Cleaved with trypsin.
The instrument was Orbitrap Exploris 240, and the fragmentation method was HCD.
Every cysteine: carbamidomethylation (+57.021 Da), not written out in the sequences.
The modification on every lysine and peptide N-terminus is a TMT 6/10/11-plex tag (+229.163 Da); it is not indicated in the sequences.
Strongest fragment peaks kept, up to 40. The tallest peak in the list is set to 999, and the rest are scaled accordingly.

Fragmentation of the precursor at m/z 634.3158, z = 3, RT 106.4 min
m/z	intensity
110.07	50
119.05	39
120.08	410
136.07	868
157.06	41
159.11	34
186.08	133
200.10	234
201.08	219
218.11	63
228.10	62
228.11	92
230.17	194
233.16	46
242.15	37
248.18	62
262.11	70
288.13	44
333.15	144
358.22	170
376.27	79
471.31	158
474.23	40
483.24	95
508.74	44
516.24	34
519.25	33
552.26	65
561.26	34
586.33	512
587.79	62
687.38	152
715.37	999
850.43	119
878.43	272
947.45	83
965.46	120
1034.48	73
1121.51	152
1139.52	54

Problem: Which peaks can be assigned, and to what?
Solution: 120.08 = F immonium; 136.07 = Y immonium; 186.08 = int. AN; 200.10 = y2-H2O; 201.08 = y2-NH3; 218.11 = y2; 230.17 = tag ion; 242.15 = int. LQ; 262.11 = int. NF; 333.15 = int. ANF; 358.22 = b1; 471.31 = b2; 586.33 = b3; 687.38 = a4; 715.37 = b4; 850.43 = a5; 878.43 = b5; 947.45 = b6-H2O; 965.46 = b6; 1034.48 = b7-H2O; 1121.51 = b8-H2O; 1139.52 = b8

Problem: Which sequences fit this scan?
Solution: QLDEYSSSVANFLQA
Confidence: high, 99%

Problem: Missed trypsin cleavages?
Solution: Missed cleavages: none.

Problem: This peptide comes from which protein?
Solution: Long-chain fatty acid transport protein 4 (Slc27a4, Q91VE0), residues 106 to 120.